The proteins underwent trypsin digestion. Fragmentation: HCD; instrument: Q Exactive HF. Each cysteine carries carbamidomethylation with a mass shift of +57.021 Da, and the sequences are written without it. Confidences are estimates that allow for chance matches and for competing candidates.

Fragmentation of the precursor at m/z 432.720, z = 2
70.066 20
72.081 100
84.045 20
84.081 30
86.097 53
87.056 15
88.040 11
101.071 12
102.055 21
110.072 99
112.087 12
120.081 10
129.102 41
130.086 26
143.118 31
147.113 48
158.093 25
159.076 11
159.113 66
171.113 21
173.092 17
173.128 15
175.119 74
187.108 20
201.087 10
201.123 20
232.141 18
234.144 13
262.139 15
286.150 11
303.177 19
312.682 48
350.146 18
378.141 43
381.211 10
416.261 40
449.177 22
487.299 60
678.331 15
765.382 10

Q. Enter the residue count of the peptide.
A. Residue count: 7.

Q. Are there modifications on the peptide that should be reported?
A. Modified: yes (cyclisation to pyroglutamate on the N-terminus).

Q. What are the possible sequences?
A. [Gln->pyro-Glu]-QEHALQR
Confidence: almost certain
Lower-ranked matches: none close

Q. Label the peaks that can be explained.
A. a1+ at 84.05, imm(L/I) at 86.10, imm(Q) at 101.07, imm(E) at 102.06, imm(H) at 110.07, imm(R-NH3) at 112.09, y1-NH3+ at 158.09, y1+ at 175.12, y2-NH3+ at 286.15, y2+ at 303.18, y5++ at 312.68, a3+ at 350.15, b3+ at 378.14, y3+ at 416.26, b4+ at 449.18, y4+ at 487.30

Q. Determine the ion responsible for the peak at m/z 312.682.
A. m/z 312.682: y5++, the last 5 residues (HALQR), charge 2+.

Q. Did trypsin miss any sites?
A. No.

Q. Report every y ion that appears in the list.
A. y1, y2, y3, y4 and y5.

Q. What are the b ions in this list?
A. b3 and b4.